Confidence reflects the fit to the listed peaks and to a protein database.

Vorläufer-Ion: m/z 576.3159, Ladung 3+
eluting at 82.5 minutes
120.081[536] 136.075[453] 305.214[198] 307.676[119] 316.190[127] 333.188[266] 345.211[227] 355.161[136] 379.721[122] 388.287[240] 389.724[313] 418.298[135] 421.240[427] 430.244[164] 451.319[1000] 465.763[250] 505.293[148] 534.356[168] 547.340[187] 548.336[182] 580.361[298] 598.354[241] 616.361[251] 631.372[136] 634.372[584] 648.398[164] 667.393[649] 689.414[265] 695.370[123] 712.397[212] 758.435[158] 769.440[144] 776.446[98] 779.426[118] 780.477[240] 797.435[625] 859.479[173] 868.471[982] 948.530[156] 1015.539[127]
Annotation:
451.319,y1
598.354,y2
712.397,y3
418.298,b1
547.340,b2
634.372,b3
797.435,b4
868.471,b5
1015.539,b6
534.356,y2-CH4SO
648.398,y3-CH4SO
695.370,y3-NH3
616.361,b3-H2O
779.426,b4-H2O
769.440,a4
120.081,Imm-F
136.075,Imm-Y
305.214,cleaved tag
Proposed sequence: [TMTpro]-LESYAFNM[Oxidation]K[TMTpro] (99%)
Modified residues: a TMTpro tag on the N-terminus, oxidation on M8 and a TMTpro tag on K9
Formula: C66[13C]14H125N13[15N]4O22S
Theoretical neutral mass: 1725.9257 Da
Bond coverage: 8 of 8
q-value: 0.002
Precursor neutral mass: 1725.926 Da
Peptide ends: one end was not made by the enzyme
Residues whose order the peaks leave open: none

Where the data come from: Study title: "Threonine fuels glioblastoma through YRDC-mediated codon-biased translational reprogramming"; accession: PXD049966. Organism of origin: Homo sapiens. Sample conditions: strain: GSC456; material: glioblastoma stem cells; health: glioblastoma; fraction: 04. The protein sample was treated with trypsin for digestion. Run on Orbitrap Fusion Lumos, fragmented with HCD.